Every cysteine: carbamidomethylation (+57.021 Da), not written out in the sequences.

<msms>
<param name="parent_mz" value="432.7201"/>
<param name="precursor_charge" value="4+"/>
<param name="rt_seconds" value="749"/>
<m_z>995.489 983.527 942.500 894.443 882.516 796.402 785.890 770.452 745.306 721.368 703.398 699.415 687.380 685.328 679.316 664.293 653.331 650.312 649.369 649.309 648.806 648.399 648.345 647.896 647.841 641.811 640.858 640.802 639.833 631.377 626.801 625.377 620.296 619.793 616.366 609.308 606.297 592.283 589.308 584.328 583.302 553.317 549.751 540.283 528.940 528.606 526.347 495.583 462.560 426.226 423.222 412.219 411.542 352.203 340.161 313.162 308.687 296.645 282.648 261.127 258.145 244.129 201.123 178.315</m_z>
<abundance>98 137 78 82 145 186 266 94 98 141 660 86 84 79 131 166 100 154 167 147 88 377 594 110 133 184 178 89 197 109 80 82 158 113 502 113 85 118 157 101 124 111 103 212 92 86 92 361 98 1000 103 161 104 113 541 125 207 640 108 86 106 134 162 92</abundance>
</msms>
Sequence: SGVVSAISSHHQPHER (99%)
Modified residues: none
Elemental formula: C72H114N26O24
Theoretical neutral mass: 1726.8499 Da
Precursor error: +0.8 ppm
Explained intensity: 23%
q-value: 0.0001
Measured neutral mass: 1726.851 Da
Residues whose order the peaks leave open: S1-G2, S8-H10, Q12-H14
Ions assigned:
244.13,b3
258.15,int(VSA)
261.13,y4-NH3++
412.22,b5-H2O
462.56,y12+++
495.58,y13+++
528.61,y14+++
528.94,y14+++ M+1
540.28,c11++
549.75,z9++
606.30,z10++
631.38,c7
641.81,z11++
649.31,y5-NH3
650.31,z5
685.33,z12++
721.37,c14++
785.89,c15++
942.50,c10

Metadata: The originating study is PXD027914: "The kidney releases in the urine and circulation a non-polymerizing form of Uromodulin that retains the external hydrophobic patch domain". Sample details: organism: Homo sapiens; method: Orbitrap Fusion Lumos, trypsin digest, EThcD. Enzymatic digestion was performed using trypsin. Fragmented using EThcD.